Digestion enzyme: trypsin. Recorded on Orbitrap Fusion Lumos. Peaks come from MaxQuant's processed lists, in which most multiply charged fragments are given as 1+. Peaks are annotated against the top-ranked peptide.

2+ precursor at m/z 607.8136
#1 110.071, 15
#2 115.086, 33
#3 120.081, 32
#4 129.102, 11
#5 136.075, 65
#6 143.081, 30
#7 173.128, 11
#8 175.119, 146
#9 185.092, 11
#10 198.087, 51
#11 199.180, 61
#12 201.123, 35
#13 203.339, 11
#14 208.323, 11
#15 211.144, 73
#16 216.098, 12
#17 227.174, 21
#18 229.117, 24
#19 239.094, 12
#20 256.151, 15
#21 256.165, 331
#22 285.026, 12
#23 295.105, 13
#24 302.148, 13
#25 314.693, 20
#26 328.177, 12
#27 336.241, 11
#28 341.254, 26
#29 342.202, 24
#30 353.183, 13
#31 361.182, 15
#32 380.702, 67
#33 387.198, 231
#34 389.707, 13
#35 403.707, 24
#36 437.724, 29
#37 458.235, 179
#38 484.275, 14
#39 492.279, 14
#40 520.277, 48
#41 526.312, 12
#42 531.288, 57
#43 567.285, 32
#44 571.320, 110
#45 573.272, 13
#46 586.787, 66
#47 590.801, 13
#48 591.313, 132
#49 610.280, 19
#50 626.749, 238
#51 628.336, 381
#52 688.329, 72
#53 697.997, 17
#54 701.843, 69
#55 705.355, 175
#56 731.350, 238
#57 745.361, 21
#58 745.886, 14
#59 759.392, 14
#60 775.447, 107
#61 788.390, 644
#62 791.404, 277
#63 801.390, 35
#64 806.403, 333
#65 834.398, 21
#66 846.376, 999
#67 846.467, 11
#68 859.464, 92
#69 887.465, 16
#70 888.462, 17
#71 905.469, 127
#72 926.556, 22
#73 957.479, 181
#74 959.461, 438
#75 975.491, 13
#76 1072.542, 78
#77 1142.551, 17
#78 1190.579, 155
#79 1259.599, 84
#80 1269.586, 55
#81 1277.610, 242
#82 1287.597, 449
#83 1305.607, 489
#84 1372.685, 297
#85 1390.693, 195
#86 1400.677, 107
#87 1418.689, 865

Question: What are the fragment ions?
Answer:
175.119 y1
387.198 y3
458.235 y4
571.320 y5
731.350 y6
846.376 y7
959.461 y8
1072.542 y9
143.081 b2
256.165 b3
484.275 b5
115.086 a2
342.202 int LID

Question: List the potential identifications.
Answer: AALIDC(cam)LAPDR
Chance of being right: 0.99